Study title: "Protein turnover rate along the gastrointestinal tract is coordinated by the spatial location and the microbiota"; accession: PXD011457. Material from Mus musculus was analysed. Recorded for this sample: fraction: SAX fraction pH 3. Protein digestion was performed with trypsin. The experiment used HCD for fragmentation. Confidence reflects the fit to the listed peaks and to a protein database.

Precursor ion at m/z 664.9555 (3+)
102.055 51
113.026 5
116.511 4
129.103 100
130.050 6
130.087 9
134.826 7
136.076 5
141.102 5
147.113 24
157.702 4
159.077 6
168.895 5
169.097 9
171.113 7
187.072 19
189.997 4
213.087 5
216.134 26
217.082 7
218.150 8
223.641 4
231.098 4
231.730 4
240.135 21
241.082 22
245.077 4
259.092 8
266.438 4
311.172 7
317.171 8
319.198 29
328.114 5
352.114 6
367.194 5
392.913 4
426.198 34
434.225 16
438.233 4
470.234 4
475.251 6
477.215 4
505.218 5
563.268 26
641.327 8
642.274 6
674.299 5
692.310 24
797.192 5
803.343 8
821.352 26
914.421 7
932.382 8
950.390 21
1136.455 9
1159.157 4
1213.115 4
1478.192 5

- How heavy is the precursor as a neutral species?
  (m/z − 1.00728) × 3 = 1991.845 Da.

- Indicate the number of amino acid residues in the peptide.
  19 residues.

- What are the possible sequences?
  - SKPAAADSEGEEEEEDTAK, probability 0.99

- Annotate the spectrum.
  129.10 (y1-H2O), 102.06 (imm. E), 426.20 (internal-PAAAD), 319.20 (y3), 563.27 (y5), 216.13 (b2), 821.35 (y7), 692.31 (y6), 147.11 (y1), 240.14 (internal-PAA), 950.39 (y8), 434.23 (y4), 130.09 (y1-NH3), 1136.46 (y10), 218.15 (y2), 641.33 (b7), 932.38 (y8-H2O), 803.34 (y7-H2O), 914.42 (b10), 311.17 (internal-PAAA), 642.27 (b13-H2O++), 674.30 (y6-H2O), 367.19 (b4-NH3), 438.23 (b5-NH3)

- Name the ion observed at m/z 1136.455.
  That peak, m/z 1136.455, is y10: the last 10 residues (GEEEEEDTAK), charge 1+.

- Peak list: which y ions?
  y1, y2, y3, y4, y5, y6, y7, y8 and y10.

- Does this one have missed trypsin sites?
  None present.

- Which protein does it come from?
  ATP-binding cassette sub-family F member 1 (Abcf1, Q6P542), residues 187 to 205.